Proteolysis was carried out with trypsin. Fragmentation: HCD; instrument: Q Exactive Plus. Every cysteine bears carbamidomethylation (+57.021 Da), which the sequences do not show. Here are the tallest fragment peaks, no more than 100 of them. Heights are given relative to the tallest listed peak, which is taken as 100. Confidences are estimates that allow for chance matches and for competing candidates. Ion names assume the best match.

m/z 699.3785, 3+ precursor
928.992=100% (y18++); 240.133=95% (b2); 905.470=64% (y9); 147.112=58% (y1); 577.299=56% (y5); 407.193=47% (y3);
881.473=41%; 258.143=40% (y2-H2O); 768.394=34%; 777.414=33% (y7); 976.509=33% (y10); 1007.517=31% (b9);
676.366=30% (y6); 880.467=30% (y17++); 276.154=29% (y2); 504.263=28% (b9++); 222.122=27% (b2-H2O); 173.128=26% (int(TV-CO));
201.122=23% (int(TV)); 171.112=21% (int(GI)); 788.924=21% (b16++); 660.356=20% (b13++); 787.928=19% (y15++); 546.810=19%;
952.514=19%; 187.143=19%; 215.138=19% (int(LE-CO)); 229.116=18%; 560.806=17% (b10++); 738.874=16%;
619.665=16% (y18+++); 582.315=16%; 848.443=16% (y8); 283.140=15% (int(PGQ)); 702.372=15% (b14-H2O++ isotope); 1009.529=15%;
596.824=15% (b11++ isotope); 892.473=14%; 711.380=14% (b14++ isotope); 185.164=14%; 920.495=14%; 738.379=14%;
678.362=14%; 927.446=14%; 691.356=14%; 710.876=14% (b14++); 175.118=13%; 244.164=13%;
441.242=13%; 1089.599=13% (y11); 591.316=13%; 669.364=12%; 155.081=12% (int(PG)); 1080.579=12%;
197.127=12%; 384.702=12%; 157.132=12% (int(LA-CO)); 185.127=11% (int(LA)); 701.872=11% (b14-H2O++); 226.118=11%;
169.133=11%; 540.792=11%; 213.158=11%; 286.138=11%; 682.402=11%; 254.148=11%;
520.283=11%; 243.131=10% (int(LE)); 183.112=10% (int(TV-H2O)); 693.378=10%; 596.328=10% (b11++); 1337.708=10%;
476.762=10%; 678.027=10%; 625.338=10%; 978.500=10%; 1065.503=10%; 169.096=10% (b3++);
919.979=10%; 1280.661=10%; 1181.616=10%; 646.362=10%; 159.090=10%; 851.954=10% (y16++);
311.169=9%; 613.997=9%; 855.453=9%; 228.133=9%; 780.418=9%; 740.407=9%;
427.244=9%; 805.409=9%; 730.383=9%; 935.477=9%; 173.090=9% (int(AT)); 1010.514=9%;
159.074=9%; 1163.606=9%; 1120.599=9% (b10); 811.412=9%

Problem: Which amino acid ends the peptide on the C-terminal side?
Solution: K, that is, lysine.

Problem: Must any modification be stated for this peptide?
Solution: Yes. To report: cyclisation to pyroglutamate on the N-terminus.

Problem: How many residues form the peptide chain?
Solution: The peptide is 20 residues long.

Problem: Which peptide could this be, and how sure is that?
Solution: (-17.03)-QKPGQSRLELAGATVGIMEK (secure, 99%)